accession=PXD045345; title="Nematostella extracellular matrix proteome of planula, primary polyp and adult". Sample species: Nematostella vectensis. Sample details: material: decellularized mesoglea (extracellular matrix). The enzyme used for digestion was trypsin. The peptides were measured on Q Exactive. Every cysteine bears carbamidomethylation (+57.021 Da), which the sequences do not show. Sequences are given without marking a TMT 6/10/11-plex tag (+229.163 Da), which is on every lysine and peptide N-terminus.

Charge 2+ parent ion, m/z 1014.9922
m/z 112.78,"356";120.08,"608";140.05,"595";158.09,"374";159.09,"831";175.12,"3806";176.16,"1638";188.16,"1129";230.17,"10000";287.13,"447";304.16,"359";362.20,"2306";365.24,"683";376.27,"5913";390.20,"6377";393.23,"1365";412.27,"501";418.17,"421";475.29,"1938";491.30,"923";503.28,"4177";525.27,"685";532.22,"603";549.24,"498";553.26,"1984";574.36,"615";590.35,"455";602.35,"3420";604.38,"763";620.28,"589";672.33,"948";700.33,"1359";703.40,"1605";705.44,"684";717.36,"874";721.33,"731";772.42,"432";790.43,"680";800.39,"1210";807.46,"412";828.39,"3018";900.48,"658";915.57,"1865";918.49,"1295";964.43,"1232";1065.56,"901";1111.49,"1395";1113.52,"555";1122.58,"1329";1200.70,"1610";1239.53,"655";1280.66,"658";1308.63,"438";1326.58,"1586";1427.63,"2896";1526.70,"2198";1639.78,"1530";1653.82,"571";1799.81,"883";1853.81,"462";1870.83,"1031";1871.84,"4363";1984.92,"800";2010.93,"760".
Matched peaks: 175.12 -> y(1) +R | 304.16 -> y(2) +E | 549.24 -> y(4) +NM | 620.28 -> y(5) +A | 721.33 -> y(6) +T | 964.43 -> y(8) +GW | 1111.49 -> y(9) +F | 1326.58 -> y(11) +SQ | 1427.63 -> y(12) +T | 1526.70 -> y(13) +V | 1639.78 -> y(14) +I | 390.20 -> b(1) +C | 503.28 -> b(2) +I | 602.35 -> b(3) +V | 703.40 -> b(4) +T | 790.43 -> b(5) +S | 918.49 -> b(6) +Q | 1065.56 -> b(7) +F | 1122.58 -> b(8) +G | 158.09 -> y(1)-17 | 287.13 -> y(2)-17 | 418.17 -> y(3)-17 | 532.22 -> y(4)-17 | 772.42 -> b(5)-18 | 900.48 -> b(6)-18 | 362.20 -> a(1) | 475.29 -> a(2) | 574.36 -> a(3) | 120.08 -> Imm-F | 159.09 -> Imm-W | 230.17 -> cleaved tag
Potential peptides:
1. CIVTSQFGWTANMER - 0.99
Molecular formula: C85[13C]4H138N23[15N]O26S2 | Precursor error: -3.0 ppm | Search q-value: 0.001 | Protein's organism: Nematostella vectensis | Order not fixed by the main ion series: N12-M13